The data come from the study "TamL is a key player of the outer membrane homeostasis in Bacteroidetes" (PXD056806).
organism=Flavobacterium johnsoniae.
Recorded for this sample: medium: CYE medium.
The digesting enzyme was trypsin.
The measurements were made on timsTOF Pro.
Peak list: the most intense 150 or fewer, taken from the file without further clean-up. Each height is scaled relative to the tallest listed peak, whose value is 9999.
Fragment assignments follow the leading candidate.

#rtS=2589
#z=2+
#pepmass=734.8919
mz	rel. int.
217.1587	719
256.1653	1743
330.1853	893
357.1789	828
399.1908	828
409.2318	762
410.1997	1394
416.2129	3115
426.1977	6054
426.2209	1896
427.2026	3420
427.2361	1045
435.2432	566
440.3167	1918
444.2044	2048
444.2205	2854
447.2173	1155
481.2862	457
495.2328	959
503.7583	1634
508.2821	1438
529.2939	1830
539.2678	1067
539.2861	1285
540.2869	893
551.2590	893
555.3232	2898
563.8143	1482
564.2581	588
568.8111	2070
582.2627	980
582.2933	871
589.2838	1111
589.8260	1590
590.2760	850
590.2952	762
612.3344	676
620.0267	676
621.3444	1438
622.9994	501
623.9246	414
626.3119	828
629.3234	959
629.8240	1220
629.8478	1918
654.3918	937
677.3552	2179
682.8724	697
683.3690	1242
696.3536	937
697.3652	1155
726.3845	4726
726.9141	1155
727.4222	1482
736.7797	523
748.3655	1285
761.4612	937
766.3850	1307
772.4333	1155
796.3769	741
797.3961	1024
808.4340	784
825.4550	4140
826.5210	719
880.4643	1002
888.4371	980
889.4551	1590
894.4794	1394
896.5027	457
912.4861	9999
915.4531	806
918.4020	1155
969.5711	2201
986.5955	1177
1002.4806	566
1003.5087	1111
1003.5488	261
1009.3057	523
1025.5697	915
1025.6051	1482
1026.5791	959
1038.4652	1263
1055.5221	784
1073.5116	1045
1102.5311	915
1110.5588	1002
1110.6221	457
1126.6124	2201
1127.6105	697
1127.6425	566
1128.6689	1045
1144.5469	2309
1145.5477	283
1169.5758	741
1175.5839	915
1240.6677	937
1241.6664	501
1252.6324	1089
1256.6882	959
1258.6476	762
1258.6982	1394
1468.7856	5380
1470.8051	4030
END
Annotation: 555.3232 is y5; 654.3918 is y6; 825.4550 is y8; 912.4861 is y9; 1025.5697 is y10; 1126.6124 is y11; 563.8143 is y11++; 1240.6677 is y12; 444.2044 is b4; 626.3119 is b12++; 808.4340 is y8-NH3; 894.4794 is y9-H2O; 426.1977 is b4-H2O; 539.2861 is b5-H2O; 416.2129 is a4; 726.3845 is precursor-NH3++; 427.2026 is b4-H2O 13C; 540.2869 is b5-H2O 13C; 1026.5791 is y10 13C; 1127.6105 is y11 13C; 1241.6664 is y12 13C
Candidates, best first:
1. DINTISGNVSHIAK | very high, 99%
Modifications: none
Formula: C62H105N19O22
Precursor error: +0.7 ppm
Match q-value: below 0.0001
Protein: Dihydroxy-acid dehydratase (ilvD, A0A1M5MZI0)
Position in protein: 295-308
Species: Flavobacterium johnsoniae
Stretches of unproven order: D1-I2, G7-N8, S10-I12, A13-K14